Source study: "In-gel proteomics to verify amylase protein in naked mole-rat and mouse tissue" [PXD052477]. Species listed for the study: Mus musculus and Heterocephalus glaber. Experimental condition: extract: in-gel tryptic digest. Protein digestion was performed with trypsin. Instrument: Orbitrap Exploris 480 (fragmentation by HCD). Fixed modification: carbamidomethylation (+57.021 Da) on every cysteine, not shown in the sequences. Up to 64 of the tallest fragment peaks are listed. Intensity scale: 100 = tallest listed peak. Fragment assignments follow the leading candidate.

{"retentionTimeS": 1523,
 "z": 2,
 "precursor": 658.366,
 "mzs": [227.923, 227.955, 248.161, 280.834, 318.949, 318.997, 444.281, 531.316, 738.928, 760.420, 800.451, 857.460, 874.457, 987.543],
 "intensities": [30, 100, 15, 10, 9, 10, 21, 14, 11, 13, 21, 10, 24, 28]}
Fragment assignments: 248.161 is y2, 444.281 is y4, 531.316 is y5, 760.420 is y7, 874.457 is y8, 987.543 is y9
First choice: ISQLNTQSPVTK
Posterior probability: 99%
Modified residues: none | Chemical formula: C56H98N16O20 | Calculated mass: 1314.7143 Da | Cleavages seen: 6 of 11 | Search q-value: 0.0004 | Neutral mass: 1314.717 Da | Residues whose order the peaks leave open: I1-Q3, T6-Q7, P9-V10, T11-K12